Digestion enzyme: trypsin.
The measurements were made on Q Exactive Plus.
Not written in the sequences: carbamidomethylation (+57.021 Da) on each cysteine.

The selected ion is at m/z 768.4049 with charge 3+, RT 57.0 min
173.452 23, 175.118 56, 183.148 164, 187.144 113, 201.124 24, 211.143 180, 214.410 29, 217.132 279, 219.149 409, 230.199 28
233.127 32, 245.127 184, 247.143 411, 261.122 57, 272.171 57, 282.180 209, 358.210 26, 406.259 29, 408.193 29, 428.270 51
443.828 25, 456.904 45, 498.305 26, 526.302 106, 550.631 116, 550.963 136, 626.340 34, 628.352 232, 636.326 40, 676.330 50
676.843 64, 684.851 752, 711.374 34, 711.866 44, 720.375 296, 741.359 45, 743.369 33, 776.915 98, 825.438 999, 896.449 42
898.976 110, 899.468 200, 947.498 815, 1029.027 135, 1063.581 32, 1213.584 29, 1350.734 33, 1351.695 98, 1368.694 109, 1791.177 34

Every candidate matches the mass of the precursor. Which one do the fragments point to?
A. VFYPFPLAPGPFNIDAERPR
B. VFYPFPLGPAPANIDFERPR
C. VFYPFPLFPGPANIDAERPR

A, i.e. VFYPFPLAPGPFNIDAERPR.

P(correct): 99%
Ion assignments: 175.12 y(1); 183.15 int. PL-CO; 211.14 int. PL; 217.13 int. PF-CO; 219.15 a(2); 233.13 int. YP-CO; 245.13 int. PF; 247.14 b(2); 261.12 int. YP; 272.17 y(2); 282.18 int. PLA; 358.21 int. FPL; 408.19 int. FYP; 428.27 y(3); 526.30 int. PFPLA; 628.35 y(5); 636.33 y(11)++; 676.33 y(12)-NH3++; 684.85 y(12)++; 711.37 y(13)-H2O++; 711.87 y(13)-NH3++; 720.38 y(13)++; 743.37 y(6); 776.92 y(14)++; 825.44 y(15)++; 898.98 y(16)++; 947.50 y(17)++; 1029.03 y(18)++; 1368.69 y(12)